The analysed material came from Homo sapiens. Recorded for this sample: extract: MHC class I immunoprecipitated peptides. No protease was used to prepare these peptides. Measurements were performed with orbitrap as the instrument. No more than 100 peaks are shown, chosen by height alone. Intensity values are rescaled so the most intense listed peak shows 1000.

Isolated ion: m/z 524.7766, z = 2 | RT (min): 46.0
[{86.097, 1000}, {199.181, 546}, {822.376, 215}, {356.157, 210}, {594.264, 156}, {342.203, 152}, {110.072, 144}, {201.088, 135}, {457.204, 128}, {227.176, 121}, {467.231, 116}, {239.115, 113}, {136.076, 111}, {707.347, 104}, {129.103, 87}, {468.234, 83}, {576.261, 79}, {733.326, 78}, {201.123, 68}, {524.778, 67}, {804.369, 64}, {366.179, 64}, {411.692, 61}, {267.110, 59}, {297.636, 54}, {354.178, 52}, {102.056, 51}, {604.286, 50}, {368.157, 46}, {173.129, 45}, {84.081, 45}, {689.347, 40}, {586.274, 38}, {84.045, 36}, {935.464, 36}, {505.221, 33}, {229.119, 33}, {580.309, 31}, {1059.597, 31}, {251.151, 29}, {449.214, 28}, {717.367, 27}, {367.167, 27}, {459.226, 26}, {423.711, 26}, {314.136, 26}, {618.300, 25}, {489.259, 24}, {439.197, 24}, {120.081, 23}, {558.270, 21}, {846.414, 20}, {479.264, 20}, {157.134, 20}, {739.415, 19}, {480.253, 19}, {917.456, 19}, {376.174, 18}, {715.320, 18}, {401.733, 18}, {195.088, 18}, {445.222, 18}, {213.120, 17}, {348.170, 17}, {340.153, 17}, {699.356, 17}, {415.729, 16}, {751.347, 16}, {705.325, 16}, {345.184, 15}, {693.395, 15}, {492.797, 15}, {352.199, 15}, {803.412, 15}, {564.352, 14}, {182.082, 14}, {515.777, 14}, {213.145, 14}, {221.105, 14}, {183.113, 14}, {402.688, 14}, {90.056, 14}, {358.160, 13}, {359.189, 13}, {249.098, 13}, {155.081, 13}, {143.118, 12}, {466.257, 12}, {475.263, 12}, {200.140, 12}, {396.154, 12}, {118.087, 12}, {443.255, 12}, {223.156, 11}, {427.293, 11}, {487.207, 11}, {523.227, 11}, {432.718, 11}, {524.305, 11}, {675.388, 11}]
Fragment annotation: Imm-E-H2O (84.045) | Imm-L/I (86.097) | y1 (90.056) | Imm-E (102.056) | Imm-H (110.072) | a2 (199.181) | y2-H2O (201.088) | int LD-CO (201.123) | int HT-H2O (221.105) | int IH-CO (223.156) | b2 (227.176) | int LD (229.119) | int HT (239.115) | int HE-H2O (249.098) | int IH (251.151) | int HE (267.110) | y5²⁺ (297.636) | b3 (342.203) | int IHT (352.199) | y6²⁺ (354.178) | y3 (356.157) | int HTH-H2O (358.160) | int DIH (366.179) | int THE (368.157) | int HTH (376.174) | y7-H2O²⁺ (402.688) | y7²⁺ (411.692) | b7²⁺ (415.729) | y4-H2O (439.197) | y4 (457.204) | y8-H2O²⁺ (459.226) | int LDIH (479.264) | b8²⁺ (480.253) | int IHTH (489.259) | precursor²⁺ (524.778) | y5 (594.264) | b6-H2O (675.388) | b6 (693.395) | y6 (707.347) | y7-H2O (804.369) | y7 (822.376) | y8-H2O (917.456) | y8 (935.464)
Assignment: LLDIHTHEA
Probability correct: 99%
Molecular formula: C46H73N13O15; Explained intensity: 72%; Cleavages seen: 8 of 8; Taxon: Homo sapiens; Order not shown by the fragments: none